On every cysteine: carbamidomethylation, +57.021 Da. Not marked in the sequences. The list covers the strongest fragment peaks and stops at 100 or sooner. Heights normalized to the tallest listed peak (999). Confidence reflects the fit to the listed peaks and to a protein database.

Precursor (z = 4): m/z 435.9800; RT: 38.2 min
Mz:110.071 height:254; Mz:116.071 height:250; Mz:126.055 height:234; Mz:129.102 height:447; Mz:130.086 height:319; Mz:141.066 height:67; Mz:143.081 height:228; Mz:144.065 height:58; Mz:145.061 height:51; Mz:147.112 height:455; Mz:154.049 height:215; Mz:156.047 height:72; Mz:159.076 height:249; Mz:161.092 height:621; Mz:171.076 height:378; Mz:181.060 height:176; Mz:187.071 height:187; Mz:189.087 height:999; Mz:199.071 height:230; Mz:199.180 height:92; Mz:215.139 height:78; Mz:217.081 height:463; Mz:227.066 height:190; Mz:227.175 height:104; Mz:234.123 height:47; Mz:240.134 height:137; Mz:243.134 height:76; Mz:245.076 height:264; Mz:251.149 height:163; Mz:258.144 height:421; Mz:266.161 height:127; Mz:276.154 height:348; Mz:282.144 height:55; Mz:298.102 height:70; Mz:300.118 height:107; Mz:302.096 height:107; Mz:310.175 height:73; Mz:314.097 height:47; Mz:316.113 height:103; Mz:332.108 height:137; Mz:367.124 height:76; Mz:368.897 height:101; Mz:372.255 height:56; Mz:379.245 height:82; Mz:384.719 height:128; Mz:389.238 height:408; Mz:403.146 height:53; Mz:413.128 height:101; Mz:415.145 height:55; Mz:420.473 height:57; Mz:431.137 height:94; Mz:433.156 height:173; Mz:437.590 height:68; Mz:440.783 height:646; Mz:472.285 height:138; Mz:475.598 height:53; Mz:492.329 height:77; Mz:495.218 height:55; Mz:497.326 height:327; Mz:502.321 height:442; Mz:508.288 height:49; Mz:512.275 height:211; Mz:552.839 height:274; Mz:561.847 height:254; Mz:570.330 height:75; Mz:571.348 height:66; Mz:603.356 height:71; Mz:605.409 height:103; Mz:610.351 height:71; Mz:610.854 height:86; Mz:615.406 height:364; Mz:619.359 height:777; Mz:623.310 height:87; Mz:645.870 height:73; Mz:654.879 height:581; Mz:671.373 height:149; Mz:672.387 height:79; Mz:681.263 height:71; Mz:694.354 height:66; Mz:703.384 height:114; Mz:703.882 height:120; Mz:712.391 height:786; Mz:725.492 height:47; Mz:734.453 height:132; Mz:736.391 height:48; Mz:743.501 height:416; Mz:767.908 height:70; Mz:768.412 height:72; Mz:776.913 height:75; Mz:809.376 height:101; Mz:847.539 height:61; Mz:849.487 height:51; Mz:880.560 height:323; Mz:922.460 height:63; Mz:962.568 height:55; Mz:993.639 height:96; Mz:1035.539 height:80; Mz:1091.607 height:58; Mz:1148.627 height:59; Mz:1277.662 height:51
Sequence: TSEDADELHKILLEK
Match confidence: 0.99
Runners-up: none
Chemical formula: C75H125N19O28
Calculated monoisotopic mass: 1739.8941 Da
Precursor error: -1.9 ppm
Matched intensity: 77%
Bond coverage: 13 of 14
Observed mass: 1739.891 Da
Order not shown by the fragments: T1-S2
Fragment ions: 147.112 [y1] | 276.154 [y2] | 389.238 [y3] | 502.321 [y4] | 615.406 [y5] | 743.501 [y6] | 372.255 [y6++] | 880.560 [y7] | 440.783 [y7++] | 993.639 [y8] | 497.326 [y8++] | 561.847 [y9++] | 619.359 [y10++] | 654.879 [y11++] | 712.391 [y12++] | 776.913 [y13++] | 189.087 [b2] | 433.156 [b4] | 129.102 [y1-H2O] | 130.086 [y1-NH3] | 258.144 [y2-H2O] | 725.492 [y6-H2O] | 552.839 [y9-H2O++] | 610.351 [y10-H2O++] | 645.870 [y11-H2O++] | 703.384 [y12-H2O++] | 703.882 [y12-NH3++] | 767.908 [y13-H2O++] | 171.076 [b2-H2O] | 300.118 [b3-H2O] | 415.145 [b4-H2O] | 161.092 [a2] | 159.076 [int DA-CO] | 187.071 [int DA] | 199.071 [int SE-H2O] | 199.180 [int IL-CO] | 215.139 [int EL-CO] | 217.081 [int SE] | 227.066 [int ED-H2O] | 227.175 [int IL] | 243.134 [int EL] | 245.076 [int ED] | 251.149 [int LH] | 266.161 [int HK] | 298.102 [int EDA-H2O] | 302.096 [int DAD] | 314.097 [int SED-H2O] | 316.113 [int EDA] | 332.108 [int SED] | 379.245 [int LHK] | 403.146 [int SEDA] | 431.137 [int EDAD] | 492.329 [int LHKI] | 495.218 [int DELH] | 508.288 [int ELHK] | 110.071 [H immonium] | 610.854 [y10-H2O++ M+1] | 768.412 [y13-H2O++ M+1]

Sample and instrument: Organism: Homo sapiens. The digest was prepared with trypsin. Frag. method: HCD.